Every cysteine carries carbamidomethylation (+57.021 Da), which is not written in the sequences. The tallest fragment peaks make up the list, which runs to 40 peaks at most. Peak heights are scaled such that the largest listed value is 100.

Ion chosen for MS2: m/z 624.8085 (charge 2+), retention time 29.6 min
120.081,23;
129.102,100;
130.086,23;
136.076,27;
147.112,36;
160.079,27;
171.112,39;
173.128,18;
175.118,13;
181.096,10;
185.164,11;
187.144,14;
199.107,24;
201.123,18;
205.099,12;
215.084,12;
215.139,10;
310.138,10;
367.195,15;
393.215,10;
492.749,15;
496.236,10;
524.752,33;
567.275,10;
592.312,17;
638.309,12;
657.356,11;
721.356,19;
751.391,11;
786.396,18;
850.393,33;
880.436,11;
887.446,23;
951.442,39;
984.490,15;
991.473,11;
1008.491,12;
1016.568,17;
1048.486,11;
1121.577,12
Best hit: LSPTEEAQM(ox)VK (almost certain)
Elemental formula: C52H89N13O20S; Calculated mass: 1247.6068 Da; Precursor neutral mass: 1247.602 Da
What each peak is:
129.102 y1-18
130.086 y1-17
147.112 y1
173.128 a2
201.123 b2
393.215 y3
492.749 y9-64^2
524.752 y9^2
592.312 y5
657.356 y6-64
721.356 y6
786.396 y7-64
850.393 y7
887.446 y8-64
951.442 y8
984.490 y9-64
1048.486 y9
Probable co-eluting peptide: KLQELAAEGYK, 2+, precursor 625.34. Ions: y3 367.195, y4 496.236, y5 567.275, y6 638.309, y7 751.391, y8 880.436, y9 1008.491, y10 1121.577

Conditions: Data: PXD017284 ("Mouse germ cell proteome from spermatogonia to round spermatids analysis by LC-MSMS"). The sample was taken from Mus musculus. Experimental condition: material: male germ cells; time: round spermatids; fraction: fraction 1. Protease: trypsin. Fragmentation was carried out by HCD, with Q Exactive HF as the instrument.